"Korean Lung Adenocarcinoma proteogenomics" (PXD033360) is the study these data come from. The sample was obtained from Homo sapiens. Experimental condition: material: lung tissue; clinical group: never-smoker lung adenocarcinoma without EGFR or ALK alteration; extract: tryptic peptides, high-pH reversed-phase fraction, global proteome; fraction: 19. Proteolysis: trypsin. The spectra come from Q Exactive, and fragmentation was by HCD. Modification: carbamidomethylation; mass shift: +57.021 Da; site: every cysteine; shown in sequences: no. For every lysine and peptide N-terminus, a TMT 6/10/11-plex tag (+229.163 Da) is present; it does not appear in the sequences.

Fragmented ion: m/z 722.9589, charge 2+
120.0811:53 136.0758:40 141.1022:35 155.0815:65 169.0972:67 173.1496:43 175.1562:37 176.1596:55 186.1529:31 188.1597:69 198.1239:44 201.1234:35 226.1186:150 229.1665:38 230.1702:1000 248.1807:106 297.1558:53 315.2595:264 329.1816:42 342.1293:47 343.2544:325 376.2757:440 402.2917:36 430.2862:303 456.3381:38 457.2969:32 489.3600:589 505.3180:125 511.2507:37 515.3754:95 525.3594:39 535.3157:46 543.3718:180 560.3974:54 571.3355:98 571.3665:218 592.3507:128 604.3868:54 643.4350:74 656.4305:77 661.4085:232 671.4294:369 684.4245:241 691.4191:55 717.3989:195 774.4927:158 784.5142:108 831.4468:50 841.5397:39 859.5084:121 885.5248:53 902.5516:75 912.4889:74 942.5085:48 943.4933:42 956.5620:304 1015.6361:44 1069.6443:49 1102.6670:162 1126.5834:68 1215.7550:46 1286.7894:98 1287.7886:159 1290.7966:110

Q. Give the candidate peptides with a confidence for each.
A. ISLQIGDIK
Assignment confidence: 0.99

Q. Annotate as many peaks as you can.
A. [(201.1234, "int(SL)"), (230.1702, "whole tag"), (315.2595, "a1"), (329.1816, "int(SLQ)"), (343.2544, "b1"), (376.2757, "y1"), (402.2917, "a2"), (430.2862, "b2"), (489.3600, "y2"), (515.3754, "a3"), (525.3594, "b3-H2O"), (543.3718, "b3"), (604.3868, "y3"), (643.4350, "a4"), (661.4085, "y4"), (671.4294, "b4"), (774.4927, "y5"), (784.5142, "b5"), (841.5397, "b6"), (885.5248, "y6-NH3"), (902.5516, "y6"), (956.5620, "b7"), (1015.6361, "y7"), (1069.6443, "b8"), (1102.6670, "y8")]

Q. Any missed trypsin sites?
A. None were missed.

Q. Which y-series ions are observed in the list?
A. y1, y2, y3, y4, y5, y6, y7 and y8.